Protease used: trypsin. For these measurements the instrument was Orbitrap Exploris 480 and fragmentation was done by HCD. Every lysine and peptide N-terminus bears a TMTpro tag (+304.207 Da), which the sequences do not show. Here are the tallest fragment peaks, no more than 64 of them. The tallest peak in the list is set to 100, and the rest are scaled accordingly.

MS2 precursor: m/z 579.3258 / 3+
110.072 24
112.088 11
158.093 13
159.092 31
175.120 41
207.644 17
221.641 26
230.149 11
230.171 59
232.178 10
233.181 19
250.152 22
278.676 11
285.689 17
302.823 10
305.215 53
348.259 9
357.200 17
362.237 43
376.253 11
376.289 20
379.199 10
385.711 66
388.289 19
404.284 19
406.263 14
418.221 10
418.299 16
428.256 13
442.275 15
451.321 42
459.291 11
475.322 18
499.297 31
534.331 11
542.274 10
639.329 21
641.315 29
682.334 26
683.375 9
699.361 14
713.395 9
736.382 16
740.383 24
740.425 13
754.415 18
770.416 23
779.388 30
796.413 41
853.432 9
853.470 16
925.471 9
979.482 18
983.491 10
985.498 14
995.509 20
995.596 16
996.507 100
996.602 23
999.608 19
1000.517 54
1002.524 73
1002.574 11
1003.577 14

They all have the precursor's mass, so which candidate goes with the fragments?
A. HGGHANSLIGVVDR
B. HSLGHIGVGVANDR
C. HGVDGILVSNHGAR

C

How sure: 0.99
Ions assigned: 110.072 is imm. H, 112.088 is imm. R-NH3, 158.093 is y_1-NH3, 175.120 is y_1, 221.641 is b_1²⁺, 250.152 is b_2²⁺, 305.215 is cleaved tag, 357.200 is b_4²⁺, 385.711 is b_5²⁺, 442.275 is b_1, 499.297 is b_2, 641.315 is y_6, 713.395 is b_4, 740.383 is y_7, 770.416 is b_5, 853.470 is y_8